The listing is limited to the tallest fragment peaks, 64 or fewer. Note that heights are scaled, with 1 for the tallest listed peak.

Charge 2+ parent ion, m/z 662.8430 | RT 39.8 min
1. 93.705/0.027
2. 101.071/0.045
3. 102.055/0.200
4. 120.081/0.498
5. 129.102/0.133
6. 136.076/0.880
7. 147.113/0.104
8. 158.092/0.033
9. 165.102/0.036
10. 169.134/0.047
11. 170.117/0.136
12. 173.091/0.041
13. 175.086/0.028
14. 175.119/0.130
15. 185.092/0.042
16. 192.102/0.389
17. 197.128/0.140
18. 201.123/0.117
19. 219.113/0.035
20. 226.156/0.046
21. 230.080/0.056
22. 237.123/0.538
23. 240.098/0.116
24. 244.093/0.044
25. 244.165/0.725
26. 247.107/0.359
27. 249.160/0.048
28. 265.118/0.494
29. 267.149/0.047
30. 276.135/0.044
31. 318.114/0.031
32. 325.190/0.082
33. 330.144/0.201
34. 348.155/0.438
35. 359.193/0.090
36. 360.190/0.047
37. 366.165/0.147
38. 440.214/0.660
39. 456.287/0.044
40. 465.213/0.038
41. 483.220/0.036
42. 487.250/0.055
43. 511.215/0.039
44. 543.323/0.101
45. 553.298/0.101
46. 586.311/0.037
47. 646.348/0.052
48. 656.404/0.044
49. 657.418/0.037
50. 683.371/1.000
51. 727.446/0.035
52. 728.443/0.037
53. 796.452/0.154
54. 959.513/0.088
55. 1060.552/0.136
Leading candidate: YTTYIPVQDPK (prob. 0.99)
Matched intensity: 67%
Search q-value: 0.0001
Precursor neutral mass: 1323.671 Da
Stretches of unproven order: Y1-T2
Identified fragments:
1. 93.705/0.027 (unassigned)
2. 101.071/0.045 (immonium Q)
3. 102.055/0.200 (unassigned)
4. 120.081/0.498 (unassigned)
5. 129.102/0.133 (y1-H2O)
6. 136.076/0.880 (immonium Y)
7. 147.113/0.104 (y1)
8. 158.092/0.033 (unassigned)
9. 165.102/0.036 (unassigned)
10. 169.134/0.047 (int. PV-CO)
11. 170.117/0.136 (unassigned)
12. 173.091/0.041 (unassigned)
13. 175.086/0.028 (unassigned)
14. 175.119/0.130 (unassigned)
15. 185.092/0.042 (unassigned)
16. 192.102/0.389 (unassigned)
17. 197.128/0.140 (int. PV)
18. 201.123/0.117 (unassigned)
19. 219.113/0.035 (unassigned)
20. 226.156/0.046 (y2-H2O)
21. 230.080/0.056 (unassigned)
22. 237.123/0.538 (a2)
23. 240.098/0.116 (unassigned)
24. 244.093/0.044 (int. QD)
25. 244.165/0.725 (y2)
26. 247.107/0.359 (b2-H2O)
27. 249.160/0.048 (unassigned)
28. 265.118/0.494 (b2)
29. 267.149/0.047 (unassigned)
30. 276.135/0.044 (unassigned)
31. 318.114/0.031 (unassigned)
32. 325.190/0.082 (unassigned)
33. 330.144/0.201 (unassigned)
34. 348.155/0.438 (b3-H2O)
35. 359.193/0.090 (y3)
36. 360.190/0.047 (unassigned)
37. 366.165/0.147 (b3)
38. 440.214/0.660 (int. PVQD)
39. 456.287/0.044 (unassigned)
40. 465.213/0.038 (unassigned)
41. 483.220/0.036 (unassigned)
42. 487.250/0.055 (y4)
43. 511.215/0.039 (b4-H2O)
44. 543.323/0.101 (unassigned)
45. 553.298/0.101 (unassigned)
46. 586.311/0.037 (y5)
47. 646.348/0.052 (unassigned)
48. 656.404/0.044 (unassigned)
49. 657.418/0.037 (unassigned)
50. 683.371/1.000 (y6)
51. 727.446/0.035 (unassigned)
52. 728.443/0.037 (unassigned)
53. 796.452/0.154 (y7)
54. 959.513/0.088 (y8)
55. 1060.552/0.136 (unassigned)

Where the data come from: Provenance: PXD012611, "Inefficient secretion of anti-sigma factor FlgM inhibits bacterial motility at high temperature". The sample originates from Escherichia coli. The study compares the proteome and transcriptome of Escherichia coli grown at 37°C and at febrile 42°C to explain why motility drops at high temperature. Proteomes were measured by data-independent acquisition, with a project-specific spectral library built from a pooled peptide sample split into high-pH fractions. Sample details: run type: fraction series; material: cells; pool: peptides of all growth temperatures (37°C and 42°C); extract: high pH reversed-phase peptide fraction. The proteins were cleaved with trypsin. The spectra were recorded on Q Exactive.